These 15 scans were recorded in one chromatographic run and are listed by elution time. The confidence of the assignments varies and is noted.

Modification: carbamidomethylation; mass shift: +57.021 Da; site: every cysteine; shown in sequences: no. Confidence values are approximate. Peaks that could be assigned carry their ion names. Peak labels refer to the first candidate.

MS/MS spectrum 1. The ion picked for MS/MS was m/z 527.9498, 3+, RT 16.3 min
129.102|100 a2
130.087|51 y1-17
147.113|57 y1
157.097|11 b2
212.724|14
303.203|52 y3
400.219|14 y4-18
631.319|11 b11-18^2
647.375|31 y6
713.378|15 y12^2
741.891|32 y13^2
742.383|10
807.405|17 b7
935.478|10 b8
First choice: VGHRVEEQTKDGVK (fairly high)
Modifications: none; Elemental formula: C66H112N22O23; Bonds covered: 6 of 13; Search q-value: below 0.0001; From protein: 50S ribosomal protein L24 (rplX, A0ACD4B493)

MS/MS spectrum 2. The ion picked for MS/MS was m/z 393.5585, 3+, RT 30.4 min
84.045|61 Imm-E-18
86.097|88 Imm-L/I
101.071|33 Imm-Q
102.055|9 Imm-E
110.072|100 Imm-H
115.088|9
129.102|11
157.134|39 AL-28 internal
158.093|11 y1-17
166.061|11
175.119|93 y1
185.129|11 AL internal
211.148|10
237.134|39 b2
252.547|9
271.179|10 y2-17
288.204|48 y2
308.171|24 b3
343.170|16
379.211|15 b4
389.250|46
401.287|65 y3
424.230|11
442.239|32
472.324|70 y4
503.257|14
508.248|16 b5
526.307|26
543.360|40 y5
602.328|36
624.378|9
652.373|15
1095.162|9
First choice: VHAAEQAALIR (high)
Modifications: none; Elemental formula: C51H87N17O15; Bonds covered: 9 of 10; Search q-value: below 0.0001

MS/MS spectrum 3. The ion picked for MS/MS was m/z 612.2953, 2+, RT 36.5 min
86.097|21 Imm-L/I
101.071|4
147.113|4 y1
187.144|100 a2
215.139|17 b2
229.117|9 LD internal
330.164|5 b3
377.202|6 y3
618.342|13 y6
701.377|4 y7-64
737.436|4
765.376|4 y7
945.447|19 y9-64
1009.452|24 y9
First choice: TLDEM(ox)GALTEK (high)
Modifications: oxidation on M5; Elemental formula: C50H86N12O21S; Bonds covered: 6 of 10; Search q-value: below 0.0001

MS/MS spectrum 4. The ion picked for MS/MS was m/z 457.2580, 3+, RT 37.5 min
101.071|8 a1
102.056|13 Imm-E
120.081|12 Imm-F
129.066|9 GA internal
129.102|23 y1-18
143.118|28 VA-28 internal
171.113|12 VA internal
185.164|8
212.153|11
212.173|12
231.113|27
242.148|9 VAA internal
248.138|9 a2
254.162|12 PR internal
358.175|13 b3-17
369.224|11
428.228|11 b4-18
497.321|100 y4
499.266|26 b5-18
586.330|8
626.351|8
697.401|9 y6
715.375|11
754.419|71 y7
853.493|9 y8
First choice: QFVAAVGAEPRPK (fairly high)
Modifications: none; Elemental formula: C62H100N18O17; Bonds covered: 4 of 12; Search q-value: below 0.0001

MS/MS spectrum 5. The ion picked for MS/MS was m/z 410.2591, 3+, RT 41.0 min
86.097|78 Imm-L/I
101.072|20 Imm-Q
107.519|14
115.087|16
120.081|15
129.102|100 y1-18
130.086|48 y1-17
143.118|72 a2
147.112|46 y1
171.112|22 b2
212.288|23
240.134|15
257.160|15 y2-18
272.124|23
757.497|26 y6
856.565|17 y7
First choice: VATTVKQILQK (fairly high)
Modifications: none; Elemental formula: C55H101N15O16; Bonds covered: 4 of 10; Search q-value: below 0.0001; From protein: F0F1 ATP synthase subunit beta (atpD, A0ACD4B2A3)

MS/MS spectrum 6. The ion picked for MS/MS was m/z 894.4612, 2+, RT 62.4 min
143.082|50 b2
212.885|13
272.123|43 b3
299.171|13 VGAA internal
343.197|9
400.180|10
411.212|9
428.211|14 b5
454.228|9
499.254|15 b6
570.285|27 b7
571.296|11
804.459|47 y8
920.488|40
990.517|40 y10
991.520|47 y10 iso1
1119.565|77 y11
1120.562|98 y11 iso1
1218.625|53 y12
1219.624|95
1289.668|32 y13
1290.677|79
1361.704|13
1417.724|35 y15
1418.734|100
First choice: AAEVGAAVEADGTTASIVR (high)
Modifications: none; Elemental formula: C74H126N22O29; Bonds covered: 9 of 18; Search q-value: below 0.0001

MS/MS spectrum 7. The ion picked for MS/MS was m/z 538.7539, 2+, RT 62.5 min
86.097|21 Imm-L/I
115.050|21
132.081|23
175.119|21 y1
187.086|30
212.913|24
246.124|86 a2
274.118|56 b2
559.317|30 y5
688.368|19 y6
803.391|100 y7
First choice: SWDEGDVLR (high)
Modifications: none; Elemental formula: C46H69N13O17; Bonds covered: 4 of 8; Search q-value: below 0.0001; From protein: Glycosyltransferase (PWF71_10720, A0AAJ5SHE8)

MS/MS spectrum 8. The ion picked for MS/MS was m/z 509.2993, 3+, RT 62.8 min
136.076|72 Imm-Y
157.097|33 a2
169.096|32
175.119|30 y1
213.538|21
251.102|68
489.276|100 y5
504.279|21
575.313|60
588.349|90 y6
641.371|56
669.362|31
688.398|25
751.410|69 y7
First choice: SPIKVHLYVGSIGR (fairly high)
Modifications: none; Elemental formula: C70H116N20O18; Bonds covered: 4 of 13; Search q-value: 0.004

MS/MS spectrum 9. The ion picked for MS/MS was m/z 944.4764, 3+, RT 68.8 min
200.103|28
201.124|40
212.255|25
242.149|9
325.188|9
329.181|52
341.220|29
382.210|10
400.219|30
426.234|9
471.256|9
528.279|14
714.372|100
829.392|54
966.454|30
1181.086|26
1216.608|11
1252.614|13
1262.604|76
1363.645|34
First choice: no confident match

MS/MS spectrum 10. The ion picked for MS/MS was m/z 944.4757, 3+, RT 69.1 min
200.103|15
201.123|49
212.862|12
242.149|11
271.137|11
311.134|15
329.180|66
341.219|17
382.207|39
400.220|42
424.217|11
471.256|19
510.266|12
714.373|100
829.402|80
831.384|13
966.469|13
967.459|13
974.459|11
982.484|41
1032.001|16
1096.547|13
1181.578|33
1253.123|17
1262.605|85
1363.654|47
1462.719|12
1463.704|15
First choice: unknown

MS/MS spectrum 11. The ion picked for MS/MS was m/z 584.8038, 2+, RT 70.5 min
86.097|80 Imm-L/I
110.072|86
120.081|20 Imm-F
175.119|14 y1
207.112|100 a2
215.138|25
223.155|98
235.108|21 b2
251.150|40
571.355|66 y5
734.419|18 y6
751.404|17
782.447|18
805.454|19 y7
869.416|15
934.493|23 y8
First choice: SFEAYPSLVR (high)
Modifications: none; Elemental formula: C54H81N13O16; Bonds covered: 5 of 9; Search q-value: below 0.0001; From protein: Aromatic amino acid aminotransferase (hisC, A0AAD3X3M8)

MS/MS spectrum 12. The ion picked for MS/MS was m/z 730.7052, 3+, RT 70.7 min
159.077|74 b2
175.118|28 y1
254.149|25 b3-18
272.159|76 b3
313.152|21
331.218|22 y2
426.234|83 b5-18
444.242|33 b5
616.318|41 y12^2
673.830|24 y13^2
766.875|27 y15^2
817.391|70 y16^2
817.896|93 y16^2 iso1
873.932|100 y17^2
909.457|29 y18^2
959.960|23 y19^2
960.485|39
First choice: TGLTAITADDEAALAGTSAERR (fairly high)
Modifications: none; Elemental formula: C89H152N28O36; Bonds covered: 10 of 21; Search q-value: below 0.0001

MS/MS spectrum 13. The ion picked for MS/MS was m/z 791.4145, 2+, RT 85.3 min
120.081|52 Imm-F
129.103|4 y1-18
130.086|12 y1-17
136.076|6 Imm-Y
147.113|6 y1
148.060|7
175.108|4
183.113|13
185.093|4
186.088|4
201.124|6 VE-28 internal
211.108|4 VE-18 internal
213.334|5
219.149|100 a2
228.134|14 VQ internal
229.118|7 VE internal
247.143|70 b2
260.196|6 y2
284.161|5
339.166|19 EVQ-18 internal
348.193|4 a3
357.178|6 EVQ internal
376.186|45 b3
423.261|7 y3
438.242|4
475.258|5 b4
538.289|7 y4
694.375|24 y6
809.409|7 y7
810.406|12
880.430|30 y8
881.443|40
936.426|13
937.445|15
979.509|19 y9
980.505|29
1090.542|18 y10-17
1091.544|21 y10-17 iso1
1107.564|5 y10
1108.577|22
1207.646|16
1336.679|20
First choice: FVEVQVADGVDYIK (high)
Modifications: none; Elemental formula: C73H112N16O23; Bonds covered: 11 of 13; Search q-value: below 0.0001; From protein: Amidohydrolase (DC432_14890, A0A2T7VZK8)

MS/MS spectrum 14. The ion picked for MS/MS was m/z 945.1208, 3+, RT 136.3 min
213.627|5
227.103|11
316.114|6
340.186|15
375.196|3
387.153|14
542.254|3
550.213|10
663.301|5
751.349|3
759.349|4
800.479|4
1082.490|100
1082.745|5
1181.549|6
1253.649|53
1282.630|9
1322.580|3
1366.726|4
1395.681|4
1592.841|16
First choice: no peptide assigned

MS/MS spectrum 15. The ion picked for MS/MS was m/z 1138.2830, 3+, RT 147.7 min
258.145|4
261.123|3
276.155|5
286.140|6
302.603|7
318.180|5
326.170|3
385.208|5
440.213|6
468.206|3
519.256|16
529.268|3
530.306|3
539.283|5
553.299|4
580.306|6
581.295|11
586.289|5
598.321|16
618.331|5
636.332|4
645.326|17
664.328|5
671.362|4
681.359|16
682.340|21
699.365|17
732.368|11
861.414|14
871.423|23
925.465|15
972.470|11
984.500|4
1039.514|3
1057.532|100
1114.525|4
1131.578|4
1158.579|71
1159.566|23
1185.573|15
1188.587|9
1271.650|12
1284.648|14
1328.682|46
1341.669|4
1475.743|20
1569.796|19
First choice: not identified

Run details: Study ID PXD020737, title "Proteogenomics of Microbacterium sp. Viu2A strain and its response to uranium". The sample material stems from Microbacterium sp. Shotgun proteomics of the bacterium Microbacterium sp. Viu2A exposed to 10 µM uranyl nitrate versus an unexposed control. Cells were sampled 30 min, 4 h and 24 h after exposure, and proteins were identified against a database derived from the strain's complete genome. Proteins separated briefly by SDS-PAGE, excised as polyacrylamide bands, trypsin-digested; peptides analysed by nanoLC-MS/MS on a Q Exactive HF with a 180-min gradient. Sample conditions: strain: Viu2A. The protease here was trypsin. Source instrument: Q Exactive HF.